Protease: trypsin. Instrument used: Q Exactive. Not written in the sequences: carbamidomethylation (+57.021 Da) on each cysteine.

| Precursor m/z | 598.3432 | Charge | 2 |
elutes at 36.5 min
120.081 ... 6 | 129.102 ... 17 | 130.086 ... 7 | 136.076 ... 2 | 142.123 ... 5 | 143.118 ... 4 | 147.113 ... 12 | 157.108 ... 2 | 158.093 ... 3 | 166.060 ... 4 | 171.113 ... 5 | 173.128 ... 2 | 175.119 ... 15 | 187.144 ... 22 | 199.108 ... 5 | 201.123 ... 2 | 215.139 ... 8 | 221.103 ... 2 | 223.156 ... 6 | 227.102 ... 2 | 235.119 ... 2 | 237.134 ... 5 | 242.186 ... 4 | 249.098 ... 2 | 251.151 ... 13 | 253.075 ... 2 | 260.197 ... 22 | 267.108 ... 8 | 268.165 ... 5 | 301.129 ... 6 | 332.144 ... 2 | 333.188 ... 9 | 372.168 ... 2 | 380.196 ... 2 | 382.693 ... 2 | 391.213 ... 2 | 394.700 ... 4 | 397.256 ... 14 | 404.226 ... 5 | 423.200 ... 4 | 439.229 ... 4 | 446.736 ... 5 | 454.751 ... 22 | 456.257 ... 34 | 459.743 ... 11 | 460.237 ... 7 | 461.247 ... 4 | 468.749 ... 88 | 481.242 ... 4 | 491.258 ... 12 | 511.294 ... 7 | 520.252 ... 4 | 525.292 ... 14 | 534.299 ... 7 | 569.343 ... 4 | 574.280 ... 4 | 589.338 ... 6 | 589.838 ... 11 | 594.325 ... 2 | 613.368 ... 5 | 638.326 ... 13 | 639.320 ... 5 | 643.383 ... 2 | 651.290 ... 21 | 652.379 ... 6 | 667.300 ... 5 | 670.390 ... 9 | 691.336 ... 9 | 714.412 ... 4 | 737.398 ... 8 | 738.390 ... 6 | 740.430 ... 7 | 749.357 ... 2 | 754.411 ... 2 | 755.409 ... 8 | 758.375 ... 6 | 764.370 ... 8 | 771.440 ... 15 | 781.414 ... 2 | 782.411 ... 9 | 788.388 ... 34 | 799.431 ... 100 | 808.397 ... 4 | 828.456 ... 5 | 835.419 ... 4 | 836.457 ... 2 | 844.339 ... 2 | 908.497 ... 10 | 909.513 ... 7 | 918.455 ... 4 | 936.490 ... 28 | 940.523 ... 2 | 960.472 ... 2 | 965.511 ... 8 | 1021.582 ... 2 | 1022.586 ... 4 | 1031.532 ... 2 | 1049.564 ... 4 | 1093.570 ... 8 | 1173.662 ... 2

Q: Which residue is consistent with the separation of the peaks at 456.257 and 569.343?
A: A residue mass of 113.084, that of leucine or isoleucine (L/I), matches the observed gap of 113.086.

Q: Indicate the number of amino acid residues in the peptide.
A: 10 amino acid residues.

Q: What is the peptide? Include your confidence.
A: RIADLTEHLK
Reliability: very strong

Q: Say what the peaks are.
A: 799.431 -> b7 | 468.749 -> b8^2 | 456.257 -> b4 | 936.490 -> b8 | 260.197 -> y2 | 129.102 -> y1-H2O | 771.440 -> a7 | 525.292 -> b9^2 | 397.256 -> y3 | 251.151 -> internal-HL | 147.113 -> y1 | 459.743 -> b8-H2O^2 | 908.497 -> a8 | 782.411 -> b7-NH3 | 670.390 -> b6 | 267.108 -> internal-EH | 130.086 -> y1-NH3 | 460.237 -> b8-NH3^2 | 909.513 -> a8+i | 740.430 -> y6 | 589.338 -> precursor-H2O^2 | 652.379 -> b6-H2O | 223.156 -> internal-HL-CO | 481.242 -> internal-LTEH | 242.186 -> y2-H2O | 439.229 -> b4-NH3 | 569.343 -> b5 | 781.414 -> b7-H2O | 391.213 -> b7-H2O^2 | 380.196 -> internal-EHL | 249.098 -> internal-EH-H2O
Another precursor seems to contribute: ITGM[+15.9949]SGHQEVVFSATGR/3 at m/z 598.29, with 175.119 -> y1 | 215.139 -> b2 | 333.188 -> y3 | 404.226 -> y4 | 491.258 -> y5 | 638.326 -> y6 | 737.398 -> y7 | 836.457 -> y8 | 965.511 -> y9 | 1093.570 -> y10